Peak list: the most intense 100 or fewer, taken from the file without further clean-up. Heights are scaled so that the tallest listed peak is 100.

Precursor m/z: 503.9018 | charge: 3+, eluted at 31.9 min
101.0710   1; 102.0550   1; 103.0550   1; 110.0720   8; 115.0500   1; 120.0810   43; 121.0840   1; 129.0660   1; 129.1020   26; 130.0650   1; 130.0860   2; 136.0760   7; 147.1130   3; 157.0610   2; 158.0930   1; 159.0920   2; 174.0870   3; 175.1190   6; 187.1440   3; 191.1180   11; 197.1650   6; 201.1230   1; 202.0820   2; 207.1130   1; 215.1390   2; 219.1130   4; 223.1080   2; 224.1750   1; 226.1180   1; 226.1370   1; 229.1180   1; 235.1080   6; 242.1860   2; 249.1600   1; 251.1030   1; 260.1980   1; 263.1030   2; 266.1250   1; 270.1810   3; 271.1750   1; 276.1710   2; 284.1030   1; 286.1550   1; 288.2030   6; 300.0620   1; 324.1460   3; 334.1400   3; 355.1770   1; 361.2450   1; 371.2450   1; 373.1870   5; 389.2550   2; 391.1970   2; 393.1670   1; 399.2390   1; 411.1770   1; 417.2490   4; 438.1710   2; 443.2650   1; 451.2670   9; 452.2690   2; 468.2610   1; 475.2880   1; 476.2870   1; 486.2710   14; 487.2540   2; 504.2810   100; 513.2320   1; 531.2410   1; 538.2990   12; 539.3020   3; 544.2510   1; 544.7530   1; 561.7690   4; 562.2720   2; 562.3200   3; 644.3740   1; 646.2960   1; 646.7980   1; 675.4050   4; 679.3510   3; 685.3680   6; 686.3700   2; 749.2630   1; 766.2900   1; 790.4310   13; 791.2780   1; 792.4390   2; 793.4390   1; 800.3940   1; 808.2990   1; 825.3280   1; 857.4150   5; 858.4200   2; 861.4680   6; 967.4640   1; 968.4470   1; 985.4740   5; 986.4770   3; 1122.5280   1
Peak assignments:
  175.1190 y1
  288.2030 y2
  451.2670 y3
  226.1370 y3^2
  538.2990 y4
  685.3680 y5
  800.3940 y6
  857.4150 y7
  985.4740 y8
  1122.5280 y9
  561.7690 y9^2
  202.0820 b2
  825.3280 b7
  158.0930 y1-NH3
  271.1750 y2-NH3
  967.4640 y8-H2O
  968.4470 y8-NH3
  646.2960 y10-NH3^2
  808.2990 b7-NH3
  174.0870 a2
  207.1130 internal FS-CO
  223.1080 internal SY-CO
  235.1080 internal FS
  251.1030 internal SY
  263.1030 internal DF
  266.1250 internal HQ
  324.1460 internal WH
  393.1670 internal SWH-H2O
  411.1770 internal SWH
  438.1710 internal HQGD
  101.0710 immonium Q
  110.0720 immonium H
  120.0810 immonium F
  136.0760 immonium Y
  159.0920 immonium W
  121.0840 immonium F M+1
  452.2690 y3 M+1
  539.3020 y4 M+1
  562.2720 y9^2 M+1
  646.7980 y10-NH3^2 M+1
  686.3700 y5 M+1
  858.4200 y7 M+1
  986.4770 y8 M+1
Rank 1: NSWHQGDFSYLR - almost certain, 99%
PTMs: none
Chemical formula: C68H92N20O20
Matched intensity: 39%
Bonds covered: 10 of 11
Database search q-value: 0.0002
Neutral mass: 1508.684 Da
Probable second peptide in the scan: FADLSNTLK [z=2] - y1 147.1130, b2 219.1130, y2 260.1980, b3 334.1400, y3 361.2450, y4 475.2880, y5 562.3200, y6 675.4050, y7 790.4310, y8 861.4680

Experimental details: Proteolysis was carried out with trypsin. Source instrument: Q Exactive HF-X.